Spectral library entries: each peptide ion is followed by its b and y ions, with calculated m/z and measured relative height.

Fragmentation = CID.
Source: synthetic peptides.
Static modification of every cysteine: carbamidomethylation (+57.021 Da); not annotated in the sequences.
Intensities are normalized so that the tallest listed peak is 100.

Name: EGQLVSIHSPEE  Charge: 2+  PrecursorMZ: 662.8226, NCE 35
187.071	1	b2+
277.103	1	y2+
315.130	7	b3+
356.169	1	y6++
374.156	5	y3+
428.214	6	b4+
461.188	7	y4+
476.248	1	b9++
505.761	1	y9++
524.775	2	b10++
527.282	17	b5+
569.791	3	y10++
589.296	20	b11++
598.247	21	y5+
598.301	21	y11++
614.314	3	b6+
711.331	9	y6+
727.398	2	b7+
798.363	100	y7+
864.457	7	b8+
897.431	27	y8+
951.489	6	b9+
1010.515	11	y9+
1048.542	1	b10+
1138.574	1	y10+
1177.585	3	b11+
1195.595	1	y11+

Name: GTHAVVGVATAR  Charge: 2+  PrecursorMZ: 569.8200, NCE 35
175.119	2	y1+
246.156	4	y2+
283.158	1	b6++
296.135	17	b3+
337.203	1	y7++
347.204	11	y3+
361.203	1	b8++
367.172	44	b4+
396.722	1	b9++
418.241	19	y4+
422.256	2	y9++
447.246	1	b10++
466.241	68	b5+
490.785	84	y10++
517.309	14	y5+
541.309	5	y11++
565.309	5	b6+
574.331	13	y6+
622.331	12	b7+
673.399	100	y7+
721.399	18	b8+
772.468	68	y8+
792.436	11	b9+
843.505	49	y9+
893.484	4	b10+
964.521	2	b11+
980.564	1	y10+

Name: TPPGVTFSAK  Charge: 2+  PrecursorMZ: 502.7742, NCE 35
147.113	1	y1+
199.108	17	b2+
218.150	1	y2+
296.160	2	b3+
305.182	1	y3+
326.687	1	y6++
353.182	1	b4+
355.198	1	y7++
403.724	69	y8++
452.250	48	y4+
553.298	5	y5+
652.366	2	y6+
700.366	1	b7+
709.388	8	y7+
787.398	1	b8+
806.441	100	y8+
858.436	1	b9+
903.493	1	y9+

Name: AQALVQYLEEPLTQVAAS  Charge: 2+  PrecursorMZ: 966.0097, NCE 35
271.140	1	b3+
347.193	1	y4+
384.224	2	b4+
475.251	1	y5+
483.293	7	b5+
576.299	2	y6+
611.351	7	b6+
689.383	1	y7+
774.414	14	b7+
786.436	83	y8+
887.499	20	b8+
915.478	29	y9+
1016.541	31	b9+
1044.521	15	y10+
1145.584	100	b10+
1157.605	12	y11+
1242.636	1	b11+
1320.668	7	y12+
1355.721	6	b12+
1448.727	7	y13+
1456.768	3	b13+
1547.795	4	y14+
1584.827	3	b14+
1660.879	1	y15+
1683.895	3	b15+
1754.932	1	b16+